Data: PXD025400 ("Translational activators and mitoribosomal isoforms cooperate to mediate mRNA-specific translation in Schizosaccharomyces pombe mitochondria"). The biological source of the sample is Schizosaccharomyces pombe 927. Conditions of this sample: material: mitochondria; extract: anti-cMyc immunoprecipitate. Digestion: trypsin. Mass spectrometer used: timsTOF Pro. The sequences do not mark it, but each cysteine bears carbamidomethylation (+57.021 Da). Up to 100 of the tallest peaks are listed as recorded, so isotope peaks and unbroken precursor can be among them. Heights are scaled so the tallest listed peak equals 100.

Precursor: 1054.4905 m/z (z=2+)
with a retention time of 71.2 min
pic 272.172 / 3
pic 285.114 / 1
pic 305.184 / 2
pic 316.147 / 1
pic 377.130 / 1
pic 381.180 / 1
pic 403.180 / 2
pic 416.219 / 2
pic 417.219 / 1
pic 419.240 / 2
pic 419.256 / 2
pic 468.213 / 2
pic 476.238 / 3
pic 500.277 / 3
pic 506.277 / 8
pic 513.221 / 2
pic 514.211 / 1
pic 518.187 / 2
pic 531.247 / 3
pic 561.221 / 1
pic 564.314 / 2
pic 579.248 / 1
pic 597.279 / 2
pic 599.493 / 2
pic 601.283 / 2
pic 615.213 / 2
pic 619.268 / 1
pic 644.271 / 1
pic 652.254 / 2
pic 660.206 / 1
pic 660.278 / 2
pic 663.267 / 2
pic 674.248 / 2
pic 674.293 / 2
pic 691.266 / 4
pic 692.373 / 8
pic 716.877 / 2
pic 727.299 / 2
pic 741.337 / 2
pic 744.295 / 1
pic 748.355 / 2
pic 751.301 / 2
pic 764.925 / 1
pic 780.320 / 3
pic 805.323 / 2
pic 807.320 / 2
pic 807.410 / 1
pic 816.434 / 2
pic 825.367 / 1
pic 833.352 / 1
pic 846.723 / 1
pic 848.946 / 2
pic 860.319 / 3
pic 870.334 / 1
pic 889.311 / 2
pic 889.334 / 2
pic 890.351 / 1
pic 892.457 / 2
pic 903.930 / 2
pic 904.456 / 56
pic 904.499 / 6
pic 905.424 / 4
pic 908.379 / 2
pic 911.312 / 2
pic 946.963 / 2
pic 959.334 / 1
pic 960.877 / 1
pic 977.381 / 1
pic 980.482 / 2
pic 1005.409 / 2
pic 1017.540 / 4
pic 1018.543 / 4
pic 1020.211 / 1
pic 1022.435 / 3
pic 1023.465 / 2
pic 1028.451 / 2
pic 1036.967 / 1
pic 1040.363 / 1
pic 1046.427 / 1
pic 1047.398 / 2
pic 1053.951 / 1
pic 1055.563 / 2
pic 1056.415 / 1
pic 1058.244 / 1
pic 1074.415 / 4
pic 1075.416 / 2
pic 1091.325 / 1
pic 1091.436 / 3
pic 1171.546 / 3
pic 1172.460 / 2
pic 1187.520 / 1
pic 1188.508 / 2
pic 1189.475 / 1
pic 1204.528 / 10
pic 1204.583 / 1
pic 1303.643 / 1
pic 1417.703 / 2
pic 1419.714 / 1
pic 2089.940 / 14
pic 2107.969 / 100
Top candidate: QSSIDCNTNAIPDSVSFPR [confident, 99%]
PTMs: only the fixed ones | Formula: C87H138N26O33S | Precursor mass error: +1.1 ppm | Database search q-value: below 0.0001 | From protein: Mitochondrial FAD-linked sulfhydryl oxidase erv1 (erv1, O14144) | Order not fixed by the main ion series: Q1-S2, S3-I4, T8-A10, S14-V15, P18-R19
Ions assigned:
272.172 → y_2 +PR
419.240 → y_3 +F
506.277 → y_4 +S
692.373 → y_6 +SV
807.410 → y_7 +D
904.456 → y_8 +P
1017.540 → y_9 +I
1303.643 → y_12 +TNA
1417.703 → y_13 +N
946.963 → y_17(2+)
416.219 → b_4
531.247 → b_5 +D
691.266 → b_6 +C
805.323 → b_7 +N
1091.436 → b_10 +TNA
1204.528 → b_11 +I
500.277 → y_9-18(2+)
285.114 → b_3-18
513.221 → b_5-18
514.211 → b_5-17
674.248 → b_6-17
889.334 → b_8-17
1074.415 → b_10-17
1187.520 → b_11-17
2107.969 → parent
417.219 → b_4 isotope
1018.543 → y_9 isotope
1075.416 → b_10-17 isotope